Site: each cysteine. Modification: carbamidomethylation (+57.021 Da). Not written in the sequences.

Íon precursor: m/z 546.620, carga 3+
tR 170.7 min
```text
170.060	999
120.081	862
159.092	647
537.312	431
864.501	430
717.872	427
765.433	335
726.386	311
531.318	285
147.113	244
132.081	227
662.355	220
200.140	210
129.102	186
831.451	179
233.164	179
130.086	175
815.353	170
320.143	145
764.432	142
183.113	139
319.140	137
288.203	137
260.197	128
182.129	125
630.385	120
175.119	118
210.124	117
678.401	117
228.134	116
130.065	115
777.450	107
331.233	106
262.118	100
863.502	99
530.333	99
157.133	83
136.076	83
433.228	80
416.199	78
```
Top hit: WQNRFEFVAEAIK [confident]
Chemical formula: C77H112N20O20 | Monoisotopic mass: 1636.8362 Da | Intensity explained: 42% | Cleavages seen: 8 of 12 | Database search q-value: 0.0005
Matched peaks:
immonium F	120.081
y1-H2O	129.102
y1-NH3	130.086
y1	147.113
immonium W	159.092
y2	260.197
y3	331.233
y5	531.318
y6	630.385
y11(2+)	662.355
y12-NH3(2+)	717.872
y12(2+)	726.386
y7	777.450

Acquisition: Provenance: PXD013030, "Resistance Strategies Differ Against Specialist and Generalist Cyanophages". Experimental condition: organism: Synechococcus; treatment: cyanophage infection. The sample was digested using trypsin. Instrument used: Q Exactive. Fragmentation used: HCD.